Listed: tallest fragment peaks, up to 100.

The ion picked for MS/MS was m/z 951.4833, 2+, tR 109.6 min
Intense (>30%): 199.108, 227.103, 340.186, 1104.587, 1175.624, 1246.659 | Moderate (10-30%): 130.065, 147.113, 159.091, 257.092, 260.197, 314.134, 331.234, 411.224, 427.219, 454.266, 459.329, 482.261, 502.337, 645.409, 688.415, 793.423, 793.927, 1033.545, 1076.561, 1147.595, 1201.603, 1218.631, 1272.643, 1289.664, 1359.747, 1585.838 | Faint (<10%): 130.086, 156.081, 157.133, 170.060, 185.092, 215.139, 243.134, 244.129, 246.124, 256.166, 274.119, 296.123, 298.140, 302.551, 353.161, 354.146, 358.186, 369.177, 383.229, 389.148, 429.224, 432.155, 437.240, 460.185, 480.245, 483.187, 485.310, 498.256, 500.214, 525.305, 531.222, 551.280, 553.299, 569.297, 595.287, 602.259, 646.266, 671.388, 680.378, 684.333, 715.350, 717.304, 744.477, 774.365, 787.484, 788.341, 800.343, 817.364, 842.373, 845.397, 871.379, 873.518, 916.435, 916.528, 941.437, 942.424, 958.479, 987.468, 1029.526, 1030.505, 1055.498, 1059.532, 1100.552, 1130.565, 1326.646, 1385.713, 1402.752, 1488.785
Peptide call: WSPELAAAC(+57.02)EVWK(+43.01)AIK
Confidence: 0.90
Modified residues: carbamidomethylation on C9 and carbamylation on K13
Elemental formula: C87H132N22O24S
Precursor error: +0.8 ppm
Bond coverage: 13 of 15
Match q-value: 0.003
Neutral mass: 1900.952 Da
Order not shown by the fragments: W1-S2, P3-E4
Peak identities: PEL internal at 340.186; PELA internal at 411.224; y11 at 1289.664; y10 at 1218.631; SPE internal at 314.134; y9 at 1147.595; y8 at 1076.561; W immonium at 159.091; y3 at 331.234; y5 at 688.415; y1 at 147.113; PELAA internal at 482.261; y4 at 502.337; y10-NH3 at 1201.603; y11-NH3 at 1272.643; SPEL internal at 427.219; y2 at 260.197; C(+57.02)EV internal at 389.148; PELAAA internal at 553.299; y6 at 787.484; y9-NH3 at 1130.565; b2 at 274.119; y8-NH3 at 1059.532; y1-NH3 at 130.086; y5-NH3 at 671.388; b4 at 500.214; AC(+57.02)EV internal at 460.185; AAC(+57.02)E internal at 432.155; b6 at 684.333; a2 at 246.124; LAA internal at 256.166; y12 at 1402.752; WK(+43.01)A internal at 429.224; y7 at 916.528; y4-NH3 at 485.310; b3-H2O at 353.161; b5-H2O at 595.287; SPE-H2O internal at 296.123

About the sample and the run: Biological source: Cajanus cajan. Sample conditions: material: leaf. The enzyme used for digestion was trypsin. Instrument = Q Exactive HF.